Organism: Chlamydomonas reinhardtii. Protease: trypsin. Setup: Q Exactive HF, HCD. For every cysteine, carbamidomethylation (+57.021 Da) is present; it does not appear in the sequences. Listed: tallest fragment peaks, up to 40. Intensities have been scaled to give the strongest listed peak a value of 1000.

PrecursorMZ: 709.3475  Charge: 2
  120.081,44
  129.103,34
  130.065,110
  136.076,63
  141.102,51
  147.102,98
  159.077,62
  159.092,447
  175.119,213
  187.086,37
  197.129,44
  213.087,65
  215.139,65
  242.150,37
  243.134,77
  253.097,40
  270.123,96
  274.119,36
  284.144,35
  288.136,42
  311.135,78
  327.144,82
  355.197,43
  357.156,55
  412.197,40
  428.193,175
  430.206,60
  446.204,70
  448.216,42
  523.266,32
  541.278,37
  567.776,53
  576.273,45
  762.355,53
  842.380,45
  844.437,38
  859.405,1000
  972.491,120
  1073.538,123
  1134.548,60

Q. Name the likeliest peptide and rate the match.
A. {"ASWTLPWQTGDR": 0.99}

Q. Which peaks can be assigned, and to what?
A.
- 159.077: b2
- 159.092: imm. W
- 175.119: y1
- 197.129: int TL-H2O
- 215.139: int TL
- 270.123: int WT-H2O
- 274.119: int SW
- 288.136: int WT
- 327.144: b3-H2O
- 412.197: int PWQ
- 428.193: b4-H2O
- 430.206: y7++
- 446.204: b4
- 448.216: y4
- 541.278: b5-H2O
- 576.273: y5
- 762.355: y6
- 842.380: y7-NH3
- 859.405: y7
- 972.491: y8
- 1073.538: y9

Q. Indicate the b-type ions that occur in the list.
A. b2 and b4.

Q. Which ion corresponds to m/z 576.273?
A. That's y5 at m/z 576.273, in other words the last 5 residues (QTGDR), charge 1+.

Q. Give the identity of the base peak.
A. The signal at m/z 859.405 is annotated y7: the last 7 residues (PWQTGDR), charge 1+.